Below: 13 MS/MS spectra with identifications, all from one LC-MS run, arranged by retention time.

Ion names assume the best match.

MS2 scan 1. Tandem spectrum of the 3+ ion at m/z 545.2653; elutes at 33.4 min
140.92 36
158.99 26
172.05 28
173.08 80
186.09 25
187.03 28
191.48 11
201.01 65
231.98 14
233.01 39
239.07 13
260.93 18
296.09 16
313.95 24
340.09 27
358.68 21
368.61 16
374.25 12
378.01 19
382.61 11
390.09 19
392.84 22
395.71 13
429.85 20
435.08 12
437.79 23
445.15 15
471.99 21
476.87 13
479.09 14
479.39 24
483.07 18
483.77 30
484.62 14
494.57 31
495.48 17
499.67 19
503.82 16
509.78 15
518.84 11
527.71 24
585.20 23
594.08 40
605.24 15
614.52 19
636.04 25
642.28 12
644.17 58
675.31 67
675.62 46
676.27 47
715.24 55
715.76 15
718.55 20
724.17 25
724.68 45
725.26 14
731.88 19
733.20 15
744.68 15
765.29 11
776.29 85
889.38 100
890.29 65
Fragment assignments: 260.93 y3, 644.17 y7, 715.24 y8, 594.08 y13++, 675.62 y14++, 724.68 y15++, 158.99 a2, 187.03 b2 or y2-NH3
Peptide call: ADPYTDGAKAPASQGGK
Confidence in the match: 0.99
Mods: none | Error: -0.2 ppm | Neutral mass: 1632.774 Da

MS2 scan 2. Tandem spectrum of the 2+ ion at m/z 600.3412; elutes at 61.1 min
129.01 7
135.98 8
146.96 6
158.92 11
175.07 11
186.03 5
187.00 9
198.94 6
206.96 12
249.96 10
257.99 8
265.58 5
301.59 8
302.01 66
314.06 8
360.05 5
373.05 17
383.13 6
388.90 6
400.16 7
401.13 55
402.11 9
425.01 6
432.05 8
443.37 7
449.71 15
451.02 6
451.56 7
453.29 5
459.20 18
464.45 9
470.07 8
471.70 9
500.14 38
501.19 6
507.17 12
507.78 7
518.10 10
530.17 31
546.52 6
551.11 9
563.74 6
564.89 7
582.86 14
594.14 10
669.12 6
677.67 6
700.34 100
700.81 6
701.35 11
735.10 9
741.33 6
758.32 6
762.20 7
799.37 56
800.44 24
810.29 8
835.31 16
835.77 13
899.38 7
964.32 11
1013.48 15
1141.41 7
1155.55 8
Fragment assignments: 175.07 y1, 360.05 y3, 459.20 y4, 530.17 y5, 700.34 y7, 799.37 y8, 400.16 y8++, 449.71 y9++, 1013.48 y10, 507.17 y10++, 187.00 b2, 302.01 b3, 401.13 b4, 500.14 b5, 741.33 b8, 383.13 b4-H2O, 158.92 a2, 373.05 a4, 402.11 b4 isotope, 501.19 b5 isotope, 800.44 y8 isotope
Peptide call: DADVVVAAVGKR
Confidence in the match: 0.99
Mods: none | Error: +0.7 ppm | Neutral mass: 1198.668 Da

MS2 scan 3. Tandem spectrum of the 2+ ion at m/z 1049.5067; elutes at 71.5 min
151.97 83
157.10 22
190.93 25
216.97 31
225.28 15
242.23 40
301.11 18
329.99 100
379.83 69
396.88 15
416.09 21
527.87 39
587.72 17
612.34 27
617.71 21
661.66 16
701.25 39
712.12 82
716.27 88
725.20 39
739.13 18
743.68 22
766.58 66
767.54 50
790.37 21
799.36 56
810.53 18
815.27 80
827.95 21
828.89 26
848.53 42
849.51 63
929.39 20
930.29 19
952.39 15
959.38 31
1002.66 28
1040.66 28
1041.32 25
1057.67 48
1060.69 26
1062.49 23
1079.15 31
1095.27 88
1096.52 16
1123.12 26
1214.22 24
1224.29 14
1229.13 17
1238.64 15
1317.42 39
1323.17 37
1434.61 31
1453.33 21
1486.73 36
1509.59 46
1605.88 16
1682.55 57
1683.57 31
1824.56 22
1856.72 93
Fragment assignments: 716.27 y6, 815.27 y7, 661.66 y11++, 1856.72 y17, 929.39 y17++, 242.23 b2, 1453.33 b14, 301.11 a3, 416.09 b4 or y3, 1682.55 y15 or b16, 1040.66 parent-H2O++
Peptide call: LQSSSSGEYTQDVANDIRK
Confidence in the match: 0.99
Mods: none | Error: +0.7 ppm | Neutral mass: 2096.999 Da

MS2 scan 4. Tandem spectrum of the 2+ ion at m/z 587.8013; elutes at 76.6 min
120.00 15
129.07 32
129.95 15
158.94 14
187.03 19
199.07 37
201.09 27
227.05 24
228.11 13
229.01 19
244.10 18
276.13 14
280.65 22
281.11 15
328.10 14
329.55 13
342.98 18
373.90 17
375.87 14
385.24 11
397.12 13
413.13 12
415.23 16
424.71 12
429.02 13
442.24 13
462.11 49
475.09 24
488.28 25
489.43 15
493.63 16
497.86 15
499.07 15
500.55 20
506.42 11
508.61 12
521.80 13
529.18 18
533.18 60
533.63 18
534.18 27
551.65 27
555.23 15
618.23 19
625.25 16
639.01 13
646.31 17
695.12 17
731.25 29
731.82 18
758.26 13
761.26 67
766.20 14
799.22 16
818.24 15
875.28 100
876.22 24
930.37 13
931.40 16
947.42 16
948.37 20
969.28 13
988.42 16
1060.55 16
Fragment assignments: 276.13 y2, 462.11 y4, 533.18 y5, 646.31 y6, 761.26 y7, 875.28 y8, 988.42 y9, 187.03 b2, 529.18 b5, 129.07 y1-H2O, 397.12 b4-NH3, 625.25 b6-NH3, 158.94 a2, 876.22 y8 isotope
Peptide call: ADLNDLASVEK
Confidence in the match: 0.99
Mods: none | Error: +0.3 ppm | Neutral mass: 1173.588 Da

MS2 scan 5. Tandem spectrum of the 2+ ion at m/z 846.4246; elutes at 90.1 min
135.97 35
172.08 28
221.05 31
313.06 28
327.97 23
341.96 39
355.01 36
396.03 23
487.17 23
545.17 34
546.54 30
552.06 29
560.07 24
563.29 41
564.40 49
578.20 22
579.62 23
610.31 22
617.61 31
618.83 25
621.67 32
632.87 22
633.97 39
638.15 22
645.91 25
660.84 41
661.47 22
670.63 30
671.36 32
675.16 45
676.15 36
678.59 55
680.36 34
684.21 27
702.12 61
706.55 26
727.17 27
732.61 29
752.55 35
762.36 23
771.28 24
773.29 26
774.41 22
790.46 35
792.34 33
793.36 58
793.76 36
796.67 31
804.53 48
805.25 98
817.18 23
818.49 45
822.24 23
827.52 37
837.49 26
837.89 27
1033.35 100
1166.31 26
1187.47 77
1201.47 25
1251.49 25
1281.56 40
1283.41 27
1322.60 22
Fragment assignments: 545.17 y5, 773.29 y7, 1033.35 y9, 1251.49 y11, 341.96 b4, 1201.47 b12-NH3, 172.08 a2, 560.07 a6, 837.49 parent-H2O++, 135.97 immonium Y
Peptide call: QAAAVM(ox)APYIDAAVER
Confidence in the match: 0.90
Mods: oxidation on M6 | Error: -0.1 ppm | Neutral mass: 1690.835 Da

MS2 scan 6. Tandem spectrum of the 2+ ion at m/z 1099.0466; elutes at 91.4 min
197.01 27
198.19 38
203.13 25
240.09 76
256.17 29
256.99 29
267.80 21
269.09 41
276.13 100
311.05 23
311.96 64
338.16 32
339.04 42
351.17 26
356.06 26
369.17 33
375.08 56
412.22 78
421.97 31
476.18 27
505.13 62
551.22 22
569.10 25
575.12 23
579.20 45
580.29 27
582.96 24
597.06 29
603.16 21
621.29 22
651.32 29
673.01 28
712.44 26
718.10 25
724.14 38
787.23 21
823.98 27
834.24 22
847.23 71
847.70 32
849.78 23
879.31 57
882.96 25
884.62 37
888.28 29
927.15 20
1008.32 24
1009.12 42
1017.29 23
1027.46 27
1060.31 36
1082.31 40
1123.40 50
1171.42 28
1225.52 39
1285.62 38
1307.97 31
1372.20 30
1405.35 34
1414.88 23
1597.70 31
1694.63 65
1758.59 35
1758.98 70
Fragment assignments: 276.13 y2, 375.08 y3, 476.18 y4, 575.12 y5, 1171.42 y11, 197.01 b2, 267.80 b3, 339.04 b4, 1008.32 b11-H2O, 240.09 a3, 311.05 a4, 651.32 a8, 879.31 y17++ or y8-NH3
Peptide call: VPAATPAAM(ox)SLGAM(ox)YGTVTVEK
Confidence in the match: 0.90
Mods: oxidation on M9 and oxidation on M14 | Error: -0.9 ppm | Neutral mass: 2196.079 Da

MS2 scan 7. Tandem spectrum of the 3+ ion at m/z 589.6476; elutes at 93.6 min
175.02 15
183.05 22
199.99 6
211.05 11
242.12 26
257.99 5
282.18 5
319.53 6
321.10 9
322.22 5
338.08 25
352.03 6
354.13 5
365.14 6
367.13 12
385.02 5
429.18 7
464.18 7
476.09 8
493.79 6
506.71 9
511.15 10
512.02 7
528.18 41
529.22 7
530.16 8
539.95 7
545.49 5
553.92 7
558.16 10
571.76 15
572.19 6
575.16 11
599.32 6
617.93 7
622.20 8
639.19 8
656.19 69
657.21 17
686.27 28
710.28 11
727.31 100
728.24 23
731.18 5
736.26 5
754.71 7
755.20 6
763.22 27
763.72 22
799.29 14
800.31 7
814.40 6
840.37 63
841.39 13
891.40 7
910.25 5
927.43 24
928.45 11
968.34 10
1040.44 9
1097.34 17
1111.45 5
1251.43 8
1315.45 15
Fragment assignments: 175.02 y1, 656.19 y6, 927.43 y9, 464.18 y9++, 840.37 b9, 1111.45 b12, 639.19 y6-NH3, 710.28 y7-NH3 or b8-NH3, 727.31 y7 or b8, 1040.44 b11 or y10, 657.21 y6 isotope, 841.39 b9 isotope, 928.45 y9 isotope
Peptide call: GEEAVAIGLAEAVVPADR
Confidence in the match: 0.90
Mods: none | Error: -0.0 ppm | Neutral mass: 1765.921 Da

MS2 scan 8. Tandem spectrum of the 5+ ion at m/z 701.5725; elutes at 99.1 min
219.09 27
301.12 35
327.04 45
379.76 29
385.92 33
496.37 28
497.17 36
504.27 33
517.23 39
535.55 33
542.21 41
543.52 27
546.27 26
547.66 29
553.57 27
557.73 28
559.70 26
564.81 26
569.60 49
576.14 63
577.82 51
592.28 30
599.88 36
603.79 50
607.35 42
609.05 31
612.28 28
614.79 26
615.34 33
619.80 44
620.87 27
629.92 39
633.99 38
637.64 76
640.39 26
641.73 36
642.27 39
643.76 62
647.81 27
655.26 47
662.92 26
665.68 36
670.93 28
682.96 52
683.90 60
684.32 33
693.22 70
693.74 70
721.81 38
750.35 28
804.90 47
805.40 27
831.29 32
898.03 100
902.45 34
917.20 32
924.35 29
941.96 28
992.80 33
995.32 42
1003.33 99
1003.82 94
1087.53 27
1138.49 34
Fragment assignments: 301.12 y3, 542.21 y6, 655.26 y7, 1003.82 y20++, 750.35 b14++
Peptide call: RLDNETKTASGIVIPDNAAEKPDQGEVLAIGPGK
Confidence in the match: 0.90
Mods: none | Error: -0.2 ppm | Neutral mass: 3502.826 Da

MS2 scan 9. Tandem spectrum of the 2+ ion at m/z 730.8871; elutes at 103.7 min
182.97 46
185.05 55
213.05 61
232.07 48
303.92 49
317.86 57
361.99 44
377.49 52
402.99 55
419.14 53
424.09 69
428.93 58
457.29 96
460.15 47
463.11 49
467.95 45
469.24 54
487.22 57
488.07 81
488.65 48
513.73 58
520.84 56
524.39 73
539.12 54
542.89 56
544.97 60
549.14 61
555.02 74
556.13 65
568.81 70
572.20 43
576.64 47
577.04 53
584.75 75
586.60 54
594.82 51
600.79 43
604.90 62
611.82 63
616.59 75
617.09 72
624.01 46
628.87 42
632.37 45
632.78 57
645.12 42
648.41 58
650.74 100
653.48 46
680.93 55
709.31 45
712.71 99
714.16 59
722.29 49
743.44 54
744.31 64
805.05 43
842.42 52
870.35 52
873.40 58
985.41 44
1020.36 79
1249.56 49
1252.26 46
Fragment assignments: 488.07 b5, 743.44 b8, 842.42 b9, 722.29 parent-H2O++
Peptide call: LGM(ox)VAPSAVTTTSLP
Confidence in the match: 0.90
Mods: oxidation on M3 | Error: +0.3 ppm | Neutral mass: 1459.760 Da

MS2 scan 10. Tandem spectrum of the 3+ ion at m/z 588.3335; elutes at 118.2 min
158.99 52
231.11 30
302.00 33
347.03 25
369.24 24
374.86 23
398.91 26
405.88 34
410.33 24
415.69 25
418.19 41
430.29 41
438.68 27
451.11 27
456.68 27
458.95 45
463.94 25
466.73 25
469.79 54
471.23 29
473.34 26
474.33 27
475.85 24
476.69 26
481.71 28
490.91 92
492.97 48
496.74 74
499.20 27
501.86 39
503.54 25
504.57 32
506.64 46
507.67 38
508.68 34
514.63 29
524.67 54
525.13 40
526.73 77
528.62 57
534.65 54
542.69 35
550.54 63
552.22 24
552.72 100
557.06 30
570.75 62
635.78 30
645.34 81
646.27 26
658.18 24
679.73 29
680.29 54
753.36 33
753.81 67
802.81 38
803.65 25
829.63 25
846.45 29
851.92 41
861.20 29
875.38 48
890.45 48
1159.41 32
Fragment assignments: 645.34 y5, 875.38 y7, 680.29 y12++, 753.81 y13++, 802.81 y14++, 846.45 y15++, 158.99 b2, 646.27 y5 isotope
Peptide call: ASVFAQVGKETPLFIR
Confidence in the match: 0.99
Mods: none | Error: +0.5 ppm | Neutral mass: 1761.979 Da

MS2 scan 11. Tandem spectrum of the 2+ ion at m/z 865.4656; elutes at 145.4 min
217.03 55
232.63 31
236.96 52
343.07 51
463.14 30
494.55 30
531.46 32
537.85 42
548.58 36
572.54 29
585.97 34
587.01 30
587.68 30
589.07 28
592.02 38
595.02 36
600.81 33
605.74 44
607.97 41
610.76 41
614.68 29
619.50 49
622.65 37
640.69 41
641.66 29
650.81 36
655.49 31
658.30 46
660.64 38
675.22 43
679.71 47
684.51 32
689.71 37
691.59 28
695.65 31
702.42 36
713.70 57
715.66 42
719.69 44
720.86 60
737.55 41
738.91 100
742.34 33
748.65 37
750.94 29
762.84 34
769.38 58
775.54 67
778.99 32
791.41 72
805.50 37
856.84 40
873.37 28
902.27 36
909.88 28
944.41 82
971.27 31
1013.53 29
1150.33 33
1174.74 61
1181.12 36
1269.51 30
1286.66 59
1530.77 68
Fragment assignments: 873.37 y8, 944.41 y9, 1286.66 y12, 1530.77 y14, 769.38 b7-NH3, 856.84 parent-H2O++
Peptide call: AQPFNDIAATVVNTLR
Confidence in the match: 0.90
Mods: none | Error: +0.4 ppm | Neutral mass: 1728.917 Da

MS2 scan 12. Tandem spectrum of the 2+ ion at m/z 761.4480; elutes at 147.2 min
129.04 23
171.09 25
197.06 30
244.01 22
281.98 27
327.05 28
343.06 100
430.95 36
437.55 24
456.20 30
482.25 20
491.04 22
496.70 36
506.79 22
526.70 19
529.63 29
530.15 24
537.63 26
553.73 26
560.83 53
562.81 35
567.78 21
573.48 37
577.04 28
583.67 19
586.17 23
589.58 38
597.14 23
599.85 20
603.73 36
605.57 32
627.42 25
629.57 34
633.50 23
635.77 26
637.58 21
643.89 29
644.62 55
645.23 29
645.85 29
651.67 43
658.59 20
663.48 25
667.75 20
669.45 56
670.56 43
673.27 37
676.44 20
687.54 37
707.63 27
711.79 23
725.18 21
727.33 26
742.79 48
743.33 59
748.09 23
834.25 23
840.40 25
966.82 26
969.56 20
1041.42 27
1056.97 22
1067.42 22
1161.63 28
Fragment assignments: 343.06 y3, 456.20 y4, 727.33 y7, 840.40 y8, 129.04 y1-H2O, 1161.63 b11-H2O
Peptide call: (pyro)-QDVLDKIVATIPVK
Confidence in the match: 0.90
Mods: cyclisation to pyroglutamate on the N-terminus | Error: +0.0 ppm | Neutral mass: 1520.881 Da

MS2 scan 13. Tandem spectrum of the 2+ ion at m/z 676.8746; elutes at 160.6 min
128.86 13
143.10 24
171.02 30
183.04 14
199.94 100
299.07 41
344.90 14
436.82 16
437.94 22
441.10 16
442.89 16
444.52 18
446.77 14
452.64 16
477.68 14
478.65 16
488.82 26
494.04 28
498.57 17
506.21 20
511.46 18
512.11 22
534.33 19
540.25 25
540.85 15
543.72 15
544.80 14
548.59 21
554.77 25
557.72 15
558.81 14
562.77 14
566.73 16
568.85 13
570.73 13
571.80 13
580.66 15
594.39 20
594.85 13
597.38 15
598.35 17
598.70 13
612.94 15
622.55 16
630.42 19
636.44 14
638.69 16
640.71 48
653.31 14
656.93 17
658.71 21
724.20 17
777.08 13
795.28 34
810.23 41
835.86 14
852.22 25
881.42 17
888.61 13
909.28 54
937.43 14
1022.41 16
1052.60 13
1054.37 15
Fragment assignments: 1054.37 y11, 199.94 b2, 299.07 b3, 810.23 b8, 909.28 b9, 1022.41 b10, 183.04 b2-NH3, 494.04 b5-NH3
Peptide call: AQVPDLDAVLAGIA
Confidence in the match: 0.90
Mods: none | Error: -0.1 ppm | Neutral mass: 1351.735 Da

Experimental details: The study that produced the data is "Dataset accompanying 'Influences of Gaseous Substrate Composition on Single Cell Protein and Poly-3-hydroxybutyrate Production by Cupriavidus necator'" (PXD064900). The sample was prepared from Cupriavidus necator H16. Cupriavidus necator was grown in bioreactors on different H2:CO2 gas ratios (1:1, 3:1, 8:1) to study single cell protein and PHB production. Cell pellets were sampled on days 0, 1 and 7 for label-free proteomics to compare protein expression across gas ratios and time. Protease for the digest: trypsin. Acquisition was done on Orbitrap Fusion Lumos. Expect fragment mass errors of up to 0.5 m/z.